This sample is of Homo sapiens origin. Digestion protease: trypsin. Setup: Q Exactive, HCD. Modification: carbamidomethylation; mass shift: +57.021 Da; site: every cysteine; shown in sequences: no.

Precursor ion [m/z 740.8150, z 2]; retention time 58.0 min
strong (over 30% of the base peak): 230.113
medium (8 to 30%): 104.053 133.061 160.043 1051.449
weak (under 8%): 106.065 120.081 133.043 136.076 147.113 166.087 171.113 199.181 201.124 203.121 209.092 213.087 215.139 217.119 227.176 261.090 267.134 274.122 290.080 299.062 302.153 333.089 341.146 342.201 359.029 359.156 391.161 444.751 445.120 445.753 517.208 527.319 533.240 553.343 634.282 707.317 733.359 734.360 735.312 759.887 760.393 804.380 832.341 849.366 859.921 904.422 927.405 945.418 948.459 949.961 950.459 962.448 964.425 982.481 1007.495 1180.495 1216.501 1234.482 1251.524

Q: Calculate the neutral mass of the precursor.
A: With 1.00728 as the proton mass, (m/z − 1.00728) × 2 = 1479.615 Da.

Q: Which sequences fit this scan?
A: LCM[Oxidation]GSGLNLCEPN [0.99]

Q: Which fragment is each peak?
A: Imm-M at 104.053, Imm-C(cam) at 133.043, y1+ at 133.061, int. GL at 171.113, y2-NH3+ at 213.087, y2+ at 230.113, b2+ at 274.122, int. CE at 290.080, y3-H2O+ at 341.146, y3+ at 359.156, int. NLCE at 517.208, a7+ at 707.317, b7+ at 735.312, b8-NH3+ at 832.341, b8+ at 849.366, b9-NH3+ at 945.418, b9+ at 962.448, b11-NH3+ at 1234.482, b11+ at 1251.524

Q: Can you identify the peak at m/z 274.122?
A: At m/z 274.122 the ion is b2+, which denotes the first 2 residues (LC), charge 1+.

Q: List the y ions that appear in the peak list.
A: y1, y2 and y3.

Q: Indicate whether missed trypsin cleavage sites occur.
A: There are none.